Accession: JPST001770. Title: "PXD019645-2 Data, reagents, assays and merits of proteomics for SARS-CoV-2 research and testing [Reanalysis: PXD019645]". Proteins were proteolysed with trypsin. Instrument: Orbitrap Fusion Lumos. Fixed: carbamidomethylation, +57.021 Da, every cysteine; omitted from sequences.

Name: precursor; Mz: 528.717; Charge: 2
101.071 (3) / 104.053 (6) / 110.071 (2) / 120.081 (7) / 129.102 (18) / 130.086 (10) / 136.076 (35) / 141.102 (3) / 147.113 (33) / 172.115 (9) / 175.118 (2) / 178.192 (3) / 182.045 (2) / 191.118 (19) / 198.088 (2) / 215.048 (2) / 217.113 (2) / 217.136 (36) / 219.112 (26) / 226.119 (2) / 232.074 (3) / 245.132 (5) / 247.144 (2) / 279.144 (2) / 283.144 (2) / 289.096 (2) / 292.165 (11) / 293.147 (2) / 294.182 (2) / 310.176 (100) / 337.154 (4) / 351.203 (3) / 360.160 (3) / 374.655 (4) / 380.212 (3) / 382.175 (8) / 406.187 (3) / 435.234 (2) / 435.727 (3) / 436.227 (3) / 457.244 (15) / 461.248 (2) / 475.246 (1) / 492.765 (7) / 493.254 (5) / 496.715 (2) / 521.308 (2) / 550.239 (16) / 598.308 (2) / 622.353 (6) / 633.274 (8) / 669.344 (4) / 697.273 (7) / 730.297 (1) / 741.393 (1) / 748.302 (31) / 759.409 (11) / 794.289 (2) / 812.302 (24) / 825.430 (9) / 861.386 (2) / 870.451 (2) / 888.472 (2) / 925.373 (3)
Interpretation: MIDM(+15.99)GSACR
Match confidence: confident, 99%
Other candidates: none in contention
Backbone bonds with an ion: 6 of 8
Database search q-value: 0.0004
Measured neutral mass: 1055.419 Da
Peak annotations: 175.118 is y1+, 406.187 is y3+, 550.239 is y5+, 697.273 is y6+, 812.302 is y7+, 925.373 is y8+, 245.132 is b2+, 360.160 is b3+, 633.274 is y6-CH4SO+, 748.302 is y7-CH4SO+, 794.289 is y7-H2O+, 861.386 is y8-CH4SO+, 217.136 is a2+, 496.715 is precursor-CH4SO++, 104.053 is Imm-M